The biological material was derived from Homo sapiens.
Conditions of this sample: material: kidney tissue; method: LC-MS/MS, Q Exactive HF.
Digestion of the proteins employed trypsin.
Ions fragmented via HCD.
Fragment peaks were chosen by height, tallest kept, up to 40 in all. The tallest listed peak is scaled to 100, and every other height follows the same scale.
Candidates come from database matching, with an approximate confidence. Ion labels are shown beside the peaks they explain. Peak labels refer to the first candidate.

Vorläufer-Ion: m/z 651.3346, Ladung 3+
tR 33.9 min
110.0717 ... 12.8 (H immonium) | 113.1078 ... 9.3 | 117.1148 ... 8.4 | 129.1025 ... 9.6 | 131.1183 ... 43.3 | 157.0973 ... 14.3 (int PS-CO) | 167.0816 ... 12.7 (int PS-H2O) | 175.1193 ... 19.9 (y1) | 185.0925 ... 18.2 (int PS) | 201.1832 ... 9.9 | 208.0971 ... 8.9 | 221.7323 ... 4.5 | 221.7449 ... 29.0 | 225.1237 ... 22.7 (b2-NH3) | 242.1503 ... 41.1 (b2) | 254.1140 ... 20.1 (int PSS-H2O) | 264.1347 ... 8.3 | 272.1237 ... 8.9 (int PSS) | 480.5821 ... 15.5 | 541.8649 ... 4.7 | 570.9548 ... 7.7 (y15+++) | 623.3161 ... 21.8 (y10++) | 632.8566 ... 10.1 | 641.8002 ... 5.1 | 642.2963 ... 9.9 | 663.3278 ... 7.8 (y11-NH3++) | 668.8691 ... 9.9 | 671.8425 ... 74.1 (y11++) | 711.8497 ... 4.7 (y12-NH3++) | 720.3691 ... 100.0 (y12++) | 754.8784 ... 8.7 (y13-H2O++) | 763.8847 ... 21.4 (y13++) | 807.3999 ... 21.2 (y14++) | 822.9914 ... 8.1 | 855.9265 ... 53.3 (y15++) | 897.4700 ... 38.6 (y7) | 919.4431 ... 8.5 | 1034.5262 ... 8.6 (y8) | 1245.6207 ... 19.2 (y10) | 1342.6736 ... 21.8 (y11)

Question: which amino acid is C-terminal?
Arginine, R.

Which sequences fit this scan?
IQPSSPPPNHPNNHLFR [99%]